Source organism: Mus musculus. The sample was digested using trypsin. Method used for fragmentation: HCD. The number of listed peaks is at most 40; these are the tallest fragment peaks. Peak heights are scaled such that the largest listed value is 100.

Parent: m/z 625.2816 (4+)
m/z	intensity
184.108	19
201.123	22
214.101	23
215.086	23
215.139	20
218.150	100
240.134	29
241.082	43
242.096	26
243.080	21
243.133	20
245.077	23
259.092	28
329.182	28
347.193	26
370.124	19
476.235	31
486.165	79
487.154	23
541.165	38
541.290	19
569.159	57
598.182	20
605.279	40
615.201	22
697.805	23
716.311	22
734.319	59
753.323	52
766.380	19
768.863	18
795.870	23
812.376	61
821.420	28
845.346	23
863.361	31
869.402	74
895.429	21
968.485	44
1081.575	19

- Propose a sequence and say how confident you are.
  1) QMEDEKNSFREQLEEEEEAK, probability 99%

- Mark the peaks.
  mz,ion
218.150,y2
347.193,y3
476.235,y4
605.279,y5
734.319,y6
863.361,y7
768.863,y12++
812.376,y13++
869.402,y14++
697.805,b11++
201.123,y2-NH3
329.182,y3-H2O
716.311,y6-H2O
845.346,y7-H2O
242.096,b2-H2O
243.080,b2-NH3
486.165,b4-H2O
487.154,b4-NH3
753.323,b12-NH3++
215.139,LE-CO internal
241.082,EE-H2O internal
243.133,LE internal
245.077,ED internal
259.092,EE internal